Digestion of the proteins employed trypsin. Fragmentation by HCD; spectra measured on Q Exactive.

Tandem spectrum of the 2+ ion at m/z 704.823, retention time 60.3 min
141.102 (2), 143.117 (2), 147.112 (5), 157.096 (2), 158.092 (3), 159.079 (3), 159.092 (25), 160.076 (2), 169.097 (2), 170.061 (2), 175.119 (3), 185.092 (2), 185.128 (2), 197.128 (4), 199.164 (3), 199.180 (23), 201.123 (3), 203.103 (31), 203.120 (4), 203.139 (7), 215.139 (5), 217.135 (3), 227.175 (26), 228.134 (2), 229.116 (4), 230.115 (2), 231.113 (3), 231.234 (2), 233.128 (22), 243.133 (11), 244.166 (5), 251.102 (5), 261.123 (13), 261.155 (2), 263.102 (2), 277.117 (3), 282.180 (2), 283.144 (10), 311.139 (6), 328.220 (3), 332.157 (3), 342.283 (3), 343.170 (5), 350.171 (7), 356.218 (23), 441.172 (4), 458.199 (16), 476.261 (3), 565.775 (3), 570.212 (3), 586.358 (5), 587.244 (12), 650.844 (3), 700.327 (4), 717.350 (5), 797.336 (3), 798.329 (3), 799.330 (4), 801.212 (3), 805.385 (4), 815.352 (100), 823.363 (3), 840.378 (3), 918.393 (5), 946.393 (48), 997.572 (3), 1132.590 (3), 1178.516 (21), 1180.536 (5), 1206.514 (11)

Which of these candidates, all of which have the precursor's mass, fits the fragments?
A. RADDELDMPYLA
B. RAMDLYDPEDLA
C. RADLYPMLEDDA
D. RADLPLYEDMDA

Answer A: RADDELDMPYLA. Matched b and y ion counts: 8 for A, 2 for B, 1 for C and 1 for D.

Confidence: almost certain
Fragment annotation: y2-H2O+ at 185.128; y2+ at 203.139; b3+ at 343.170; b4-NH3+ at 441.172; b4+ at 458.199; b5-NH3+ at 570.212; b5+ at 587.244; b6+ at 700.327; b7-H2O+ at 797.336; b7-NH3+ at 798.329; b7+ at 815.352; a8+ at 918.393; b8+ at 946.393; a10+ at 1178.516; b10+ at 1206.514